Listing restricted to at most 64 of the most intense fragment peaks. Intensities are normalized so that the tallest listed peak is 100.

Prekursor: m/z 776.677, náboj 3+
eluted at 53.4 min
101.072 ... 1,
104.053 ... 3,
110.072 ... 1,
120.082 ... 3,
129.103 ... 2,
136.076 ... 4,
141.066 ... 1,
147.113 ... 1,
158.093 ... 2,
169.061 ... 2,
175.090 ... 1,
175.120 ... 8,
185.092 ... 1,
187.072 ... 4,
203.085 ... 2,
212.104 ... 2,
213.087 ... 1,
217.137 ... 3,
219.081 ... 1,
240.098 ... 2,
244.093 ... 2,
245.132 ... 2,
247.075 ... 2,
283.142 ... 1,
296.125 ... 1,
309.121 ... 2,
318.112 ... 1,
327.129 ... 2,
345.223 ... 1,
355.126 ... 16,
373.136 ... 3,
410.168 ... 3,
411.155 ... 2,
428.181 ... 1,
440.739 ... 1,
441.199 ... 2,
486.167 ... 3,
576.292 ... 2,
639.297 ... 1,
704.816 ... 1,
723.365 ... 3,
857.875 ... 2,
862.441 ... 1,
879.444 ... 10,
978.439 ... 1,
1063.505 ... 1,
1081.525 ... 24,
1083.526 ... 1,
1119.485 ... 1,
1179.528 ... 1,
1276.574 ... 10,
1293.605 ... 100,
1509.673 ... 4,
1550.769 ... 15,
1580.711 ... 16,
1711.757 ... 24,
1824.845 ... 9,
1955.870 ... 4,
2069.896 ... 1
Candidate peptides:
#1 EGADMLMATDPDSDRFAC[+57.0215]AVR (confidence 99%)
Formula: C94H150N28O35S3 | Cleavages seen: 13 of 20 | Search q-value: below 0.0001 | Protein match: Phospho-sugar mutase (pgcA, A0A0B7H150) | Residues: 299-319 | Neutral mass: 2327.009 Da | Order not shown by the fragments: E1-G2, A3-D4, P11-D12, S13-R15, A17-C18, A19-V20
Fragment assignments:
1293.605,y11+
1081.525,y9+
1711.757,y15+
355.126,b4-H2O+
1580.711,y14+
1276.574,y11-NH3+
1824.845,y16+
175.120,y1+
187.072,b2+
1509.673,y13+
1955.870,y17+
104.053,M immonium
723.365,y6+
486.167,b5-H2O+
373.136,b4+
217.137,int. ML-CO
120.082,F immonium
245.132,int. ML
244.093,int. GAD
169.061,b2-H2O+
240.098,b3-H2O+
576.292,y5+
158.093,y1-NH3+
203.085,int. MA
247.075,int. DM
318.112,int. ADM
219.081,int. DM-CO
704.816,y12++
185.092,int. DP-CO
1063.505,y9-H2O+
345.223,y3+
1179.528,y10-NH3+
978.439,y17++
175.090,int. MA-CO
213.087,int. DP
862.441,y7-NH3+

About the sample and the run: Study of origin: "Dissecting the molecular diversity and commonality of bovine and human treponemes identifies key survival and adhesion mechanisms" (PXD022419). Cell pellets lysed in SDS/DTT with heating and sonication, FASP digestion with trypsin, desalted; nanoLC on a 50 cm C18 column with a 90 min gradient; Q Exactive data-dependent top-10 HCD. Recorded for this sample: material: cell pellet. Digestion enzyme: trypsin. Data acquired on Q Exactive.